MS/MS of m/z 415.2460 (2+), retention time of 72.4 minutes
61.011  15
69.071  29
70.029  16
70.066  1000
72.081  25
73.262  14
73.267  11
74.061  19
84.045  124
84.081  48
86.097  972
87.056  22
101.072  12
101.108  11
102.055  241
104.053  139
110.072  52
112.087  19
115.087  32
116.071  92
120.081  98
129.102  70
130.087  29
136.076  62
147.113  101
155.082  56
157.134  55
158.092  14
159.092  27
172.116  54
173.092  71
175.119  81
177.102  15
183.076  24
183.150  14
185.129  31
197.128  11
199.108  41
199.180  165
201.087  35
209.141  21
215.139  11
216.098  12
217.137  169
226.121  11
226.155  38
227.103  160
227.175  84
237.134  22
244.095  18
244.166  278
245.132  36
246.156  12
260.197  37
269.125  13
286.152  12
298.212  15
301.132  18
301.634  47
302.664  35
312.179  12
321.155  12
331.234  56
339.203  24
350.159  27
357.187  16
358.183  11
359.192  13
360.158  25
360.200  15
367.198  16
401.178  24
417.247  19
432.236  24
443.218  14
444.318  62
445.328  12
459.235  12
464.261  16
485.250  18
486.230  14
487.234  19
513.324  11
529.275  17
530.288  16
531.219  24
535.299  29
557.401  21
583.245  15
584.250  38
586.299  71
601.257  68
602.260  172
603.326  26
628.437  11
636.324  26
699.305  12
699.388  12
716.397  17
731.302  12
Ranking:
* ILMLDPK - 90%
Error: -0.6 ppm; Matched intensity: 53%; Bonds covered: 5 of 6
What each peak is:
70.07 imm. P
86.10 imm. L/I
244.17 y2
217.14 LM-CO internal
199.18 a2
104.05 imm. M
147.11 y1
227.18 b2
129.10 y1-H2O
84.08 imm. K-NH3
226.16 y2-H2O
245.13 LM internal
130.09 y1-NH3
360.16 MLD internal
716.40 y6
359.19 y3
101.11 imm. K

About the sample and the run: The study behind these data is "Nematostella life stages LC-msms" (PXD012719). Organism of origin: Nematostella vectensis. Proteins were digested with trypsin. Spectra from Q Exactive, fragmentation method HCD.